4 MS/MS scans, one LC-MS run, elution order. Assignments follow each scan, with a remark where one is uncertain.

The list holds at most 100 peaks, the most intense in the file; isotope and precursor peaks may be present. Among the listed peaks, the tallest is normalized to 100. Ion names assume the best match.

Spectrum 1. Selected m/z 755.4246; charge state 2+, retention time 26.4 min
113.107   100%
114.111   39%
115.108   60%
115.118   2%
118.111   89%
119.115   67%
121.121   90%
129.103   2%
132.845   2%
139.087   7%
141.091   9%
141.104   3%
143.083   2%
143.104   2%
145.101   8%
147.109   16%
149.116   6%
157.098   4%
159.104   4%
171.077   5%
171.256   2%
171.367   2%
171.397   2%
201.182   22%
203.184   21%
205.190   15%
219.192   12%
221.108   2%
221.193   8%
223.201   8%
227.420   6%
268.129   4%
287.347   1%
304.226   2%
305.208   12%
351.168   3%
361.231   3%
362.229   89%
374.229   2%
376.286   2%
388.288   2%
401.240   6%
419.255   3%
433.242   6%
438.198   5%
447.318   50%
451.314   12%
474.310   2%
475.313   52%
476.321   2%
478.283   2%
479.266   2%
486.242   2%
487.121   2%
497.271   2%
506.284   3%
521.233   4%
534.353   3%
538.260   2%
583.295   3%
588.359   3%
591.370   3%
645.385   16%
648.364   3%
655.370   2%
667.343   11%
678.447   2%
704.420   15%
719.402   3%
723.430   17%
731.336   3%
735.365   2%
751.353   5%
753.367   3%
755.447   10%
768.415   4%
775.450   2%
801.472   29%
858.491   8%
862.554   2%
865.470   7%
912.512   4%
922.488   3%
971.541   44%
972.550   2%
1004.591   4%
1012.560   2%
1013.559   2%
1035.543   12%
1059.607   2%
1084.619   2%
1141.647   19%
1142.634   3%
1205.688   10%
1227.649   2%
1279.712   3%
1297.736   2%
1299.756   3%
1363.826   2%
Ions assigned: 451.314 (y(1) +K(itraq8)); 655.370 (y(3) +GM(ox)); 768.415 (y(4) +P(ox)); 865.470 (y(5) +P); 433.242 (y(5)++); 922.488 (y(6) +G); 1035.543 (y(7) +P(ox)); 362.229 (b(1) +(itraq8)-G); 475.313 (b(2) +L); 588.359 (b(3) +P(ox)); 645.385 (b(4) +G); 912.512 (b(7) +PP(ox)G); 534.353 (y(2)-CH4SO); 591.370 (y(3)-CH4SO); 704.420 (y(4)-CH4SO); 801.472 (y(5)-CH4SO); 401.240 (y(5)-CH4SO++); 858.491 (y(6)-CH4SO); 971.541 (y(7)-CH4SO); 1084.619 (y(8)-CH4SO); 447.318 (a(2)); 723.430 (p-CH4SO++); 268.129 (int. P(ox)GP); 305.208 (whole tag); 113.107 (tag reporter); 114.111 (tag reporter); 115.108 (tag reporter); 115.118 (tag reporter); 118.111 (tag reporter); 119.115 (tag reporter); 121.121 (tag reporter); 476.321 (b(2) M+1); 972.550 (y(7)-CH4SO M+1)
Best candidate: (itraq8)-GLP(ox)GPP(ox)GM(ox)K(itraq8) [0.75]

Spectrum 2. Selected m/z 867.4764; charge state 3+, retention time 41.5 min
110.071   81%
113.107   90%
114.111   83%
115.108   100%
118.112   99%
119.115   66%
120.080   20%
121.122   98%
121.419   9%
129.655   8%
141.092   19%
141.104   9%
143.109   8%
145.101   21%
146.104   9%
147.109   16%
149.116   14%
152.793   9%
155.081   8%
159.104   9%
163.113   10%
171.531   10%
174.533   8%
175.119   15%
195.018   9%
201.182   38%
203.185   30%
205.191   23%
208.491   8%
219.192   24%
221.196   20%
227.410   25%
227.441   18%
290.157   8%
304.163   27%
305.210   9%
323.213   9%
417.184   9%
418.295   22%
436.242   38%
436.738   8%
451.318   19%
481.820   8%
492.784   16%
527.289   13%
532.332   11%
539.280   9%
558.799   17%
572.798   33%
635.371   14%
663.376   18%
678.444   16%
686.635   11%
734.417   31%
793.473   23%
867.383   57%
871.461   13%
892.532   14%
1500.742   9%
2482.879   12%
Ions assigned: 451.318 (y(1) +K(itraq8)); 678.444 (y(4) +GVA); 793.473 (y(5) +N(deam)); 892.532 (y(6) +V); 418.295 (b(1) +(itraq8)-I); 532.332 (b(2) +N); 663.376 (b(3) +M); 734.417 (b(4) +A); 871.461 (b(5) +H); 436.242 (b(5)++); 492.784 (b(6)++ +L); 572.798 (b(7)++ +C(cam)); 110.071 (H immonium); 305.210 (whole tag); 113.107 (tag reporter); 114.111 (tag reporter); 115.108 (tag reporter); 118.112 (tag reporter); 119.115 (tag reporter); 121.122 (tag reporter)
Best candidate: (itraq8)-INMAHLC(cam)IVGSHAVN(deam)GVAK(itraq8) [0.90]
Bonds covered: 11 of 18

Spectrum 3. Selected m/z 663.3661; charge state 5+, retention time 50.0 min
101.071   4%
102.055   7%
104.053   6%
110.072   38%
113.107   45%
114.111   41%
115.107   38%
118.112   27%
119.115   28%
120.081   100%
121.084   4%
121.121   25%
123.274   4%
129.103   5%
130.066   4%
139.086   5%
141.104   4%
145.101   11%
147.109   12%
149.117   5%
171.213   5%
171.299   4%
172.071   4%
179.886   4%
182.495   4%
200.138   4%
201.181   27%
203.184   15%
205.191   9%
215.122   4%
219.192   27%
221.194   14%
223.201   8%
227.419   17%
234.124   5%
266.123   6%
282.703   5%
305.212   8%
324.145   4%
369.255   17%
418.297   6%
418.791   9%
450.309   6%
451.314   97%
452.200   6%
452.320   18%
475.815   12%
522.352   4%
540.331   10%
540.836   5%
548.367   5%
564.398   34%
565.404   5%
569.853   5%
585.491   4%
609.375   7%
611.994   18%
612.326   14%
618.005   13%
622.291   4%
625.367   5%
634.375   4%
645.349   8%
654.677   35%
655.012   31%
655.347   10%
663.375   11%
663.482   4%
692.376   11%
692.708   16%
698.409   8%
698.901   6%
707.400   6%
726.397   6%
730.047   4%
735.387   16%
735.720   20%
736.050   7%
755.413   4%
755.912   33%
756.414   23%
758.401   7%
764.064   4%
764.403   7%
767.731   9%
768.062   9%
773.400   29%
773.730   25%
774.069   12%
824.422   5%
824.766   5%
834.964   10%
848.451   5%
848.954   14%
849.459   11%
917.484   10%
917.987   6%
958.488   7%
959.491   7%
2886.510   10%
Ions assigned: 451.314 (y(1) +K(itraq8)); 564.398 (y(2) +I); 282.703 (y(2)++); 959.491 (y(13)++); 369.255 (b(1)++ +(itraq8)-K(itraq8)); 418.791 (b(2)++ +V); 475.815 (b(3)++ +N); 540.331 (b(4)++ +E); 634.375 (b(6)++ +ST); 698.409 (b(7)++ +Q); 755.912 (b(8)++ +N(deam)); 848.954 (b(9)++ +W); 917.484 (b(10)++ +H); 611.994 (b(10)+++); 654.677 (b(11)+++ +Q); 692.376 (b(12)+++ +L); 735.387 (b(13)+++ +E); 773.400 (b(14)+++ +N); 625.367 (b(6)-H2O++); 172.071 (int. GN); 266.123 (int. HQ); 324.145 (int. WH); 452.200 (int. WHQ); 101.071 (Q immonium); 102.055 (E immonium); 110.072 (H immonium); 305.212 (whole tag); 113.107 (tag reporter); 114.111 (tag reporter); 115.107 (tag reporter); 118.112 (tag reporter); 119.115 (tag reporter); 121.121 (tag reporter); 452.320 (y(1) M+1); 540.836 (b(4)++ M+1); 565.404 (y(2) M+1); 612.326 (b(10)+++ M+1); 655.012 (b(11)+++ M+1); 655.347 (b(11)+++ M+2); 692.708 (b(12)+++ M+1); 735.720 (b(13)+++ M+1); 736.050 (b(13)+++ M+2); 756.414 (b(8)++ M+1); 773.730 (b(14)+++ M+1); 774.069 (b(14)+++ M+2); 849.459 (b(9)++ M+1); 917.987 (b(10)++ M+1)
Best candidate: (itraq8)-K(itraq8)VNESTQN(deam)WHQLENIGNFIK(itraq8) [0.95]
Bonds covered: 15 of 19
Protein: Calponin (CNN1, A0A8C2R1S3)

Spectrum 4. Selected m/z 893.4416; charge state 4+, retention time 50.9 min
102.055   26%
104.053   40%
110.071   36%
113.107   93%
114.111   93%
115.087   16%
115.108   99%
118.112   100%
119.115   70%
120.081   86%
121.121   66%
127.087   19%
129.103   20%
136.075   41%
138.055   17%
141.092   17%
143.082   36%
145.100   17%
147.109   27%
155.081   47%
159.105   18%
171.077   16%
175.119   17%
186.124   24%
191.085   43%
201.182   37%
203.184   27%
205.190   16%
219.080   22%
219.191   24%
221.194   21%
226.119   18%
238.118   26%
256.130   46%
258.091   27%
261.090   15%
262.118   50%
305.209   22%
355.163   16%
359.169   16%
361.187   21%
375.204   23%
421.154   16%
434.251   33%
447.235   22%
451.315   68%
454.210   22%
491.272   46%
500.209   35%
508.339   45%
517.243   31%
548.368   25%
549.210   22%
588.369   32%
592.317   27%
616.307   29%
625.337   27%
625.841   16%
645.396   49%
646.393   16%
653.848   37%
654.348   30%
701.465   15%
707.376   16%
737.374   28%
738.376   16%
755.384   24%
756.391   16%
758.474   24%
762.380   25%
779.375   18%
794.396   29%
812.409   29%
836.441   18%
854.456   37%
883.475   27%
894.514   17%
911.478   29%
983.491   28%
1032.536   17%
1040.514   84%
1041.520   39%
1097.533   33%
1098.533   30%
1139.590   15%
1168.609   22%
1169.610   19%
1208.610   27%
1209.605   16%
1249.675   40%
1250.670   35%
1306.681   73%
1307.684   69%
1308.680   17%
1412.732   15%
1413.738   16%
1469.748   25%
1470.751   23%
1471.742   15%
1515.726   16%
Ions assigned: 451.315 (y(1) +K(itraq8)); 645.396 (y(2) +H(cam)); 758.474 (y(3) +L); 1306.681 (y(7)); 653.848 (y(7)++); 1469.748 (y(8) +Y); 434.251 (b(1) +(itraq8)-E); 755.384 (b(4) +FSS); 854.456 (b(5) +V); 983.491 (b(6) +E); 1040.514 (b(7) +G); 1139.590 (b(8) +V); 737.374 (b(4)-H2O); 836.441 (b(5)-H2O); 1208.610 (b(9)-H2O); 238.118 (int. PGT-H2O); 256.130 (int. PGT); 361.187 (int. FNV); 421.154 (int. YPC(cam)); 549.210 (int. PC(cam)YQ); 616.307 (int. PGTFNV); 102.055 (E immonium); 104.053 (M immonium); 110.071 (H immonium); 136.075 (Y immonium); 305.209 (whole tag); 113.107 (tag reporter); 114.111 (tag reporter); 115.108 (tag reporter); 118.112 (tag reporter); 119.115 (tag reporter); 121.121 (tag reporter); 654.348 (y(7)++ M+1); 738.376 (b(4)-H2O M+1); 756.391 (b(4) M+1); 1041.520 (b(7) M+1); 1209.605 (b(9)-H2O M+1); 1307.684 (y(7) M+1); 1308.680 (y(7) M+2); 1470.751 (y(8) M+1); 1471.742 (y(8) M+2)
Best candidate: (itraq8)-EFSSVEGVSMEPGTFNVYPC(cam)YQLH(cam)K(itraq8) [0.75]

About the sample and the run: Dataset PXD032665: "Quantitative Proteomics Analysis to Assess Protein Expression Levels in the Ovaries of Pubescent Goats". The material is from Capra hircus. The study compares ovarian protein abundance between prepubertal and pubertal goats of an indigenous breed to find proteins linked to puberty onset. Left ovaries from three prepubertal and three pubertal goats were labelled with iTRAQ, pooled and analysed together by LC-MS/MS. Recorded for this sample: strain: Anhui white goat; material: ovary; itraq mix: prepubertal and pubertal ovaries. Cleavage enzyme: trypsin. Which instrument? Q Exactive HF.